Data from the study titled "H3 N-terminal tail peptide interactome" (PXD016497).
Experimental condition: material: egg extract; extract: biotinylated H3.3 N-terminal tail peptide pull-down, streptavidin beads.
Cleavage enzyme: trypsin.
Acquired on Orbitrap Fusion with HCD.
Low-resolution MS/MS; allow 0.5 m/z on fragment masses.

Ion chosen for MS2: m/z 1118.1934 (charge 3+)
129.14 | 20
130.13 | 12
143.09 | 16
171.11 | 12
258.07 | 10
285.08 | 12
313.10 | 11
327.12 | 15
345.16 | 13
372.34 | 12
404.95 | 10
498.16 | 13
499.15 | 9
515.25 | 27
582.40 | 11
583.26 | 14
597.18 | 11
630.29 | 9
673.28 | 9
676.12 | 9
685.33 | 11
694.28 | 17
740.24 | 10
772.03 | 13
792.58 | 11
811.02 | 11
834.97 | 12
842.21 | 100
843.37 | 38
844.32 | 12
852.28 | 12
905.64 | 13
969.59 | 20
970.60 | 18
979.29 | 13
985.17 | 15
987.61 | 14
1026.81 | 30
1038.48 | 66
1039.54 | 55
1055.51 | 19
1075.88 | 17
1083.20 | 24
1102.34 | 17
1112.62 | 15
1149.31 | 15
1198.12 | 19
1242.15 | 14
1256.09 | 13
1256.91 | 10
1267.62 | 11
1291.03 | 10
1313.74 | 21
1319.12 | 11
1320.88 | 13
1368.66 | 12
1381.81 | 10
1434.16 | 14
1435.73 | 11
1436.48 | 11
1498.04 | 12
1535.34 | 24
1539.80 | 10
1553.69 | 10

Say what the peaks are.
842.21 y8, 1038.48 y10, 1039.54 y10 isotope, 1026.81 y19^2, 515.25 y5, 1083.20 y20^2, 143.09 a2 or b3^2, 327.12 y3-18, 1434.16 y26^2, 583.26 b6-17, 498.16 y5-17, 345.16 y3, 1256.09 b23^2 or y23^2, 905.64 y17^2, 285.08 b3, 171.11 b2, 258.07 y5^2, 630.29 y6

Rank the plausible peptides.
{"GLNSNNQDDDDLLEEKGEAEQPVPDDGIVVK": 0.99}

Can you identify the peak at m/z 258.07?
m/z 258.07 is y5^2: the last 5 residues (GIVVK), charge 2+.

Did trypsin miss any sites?
It contains 1, located after K16.

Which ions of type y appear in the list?
y3, y5, y6, y8, y10, y17, y19, y20 and y26.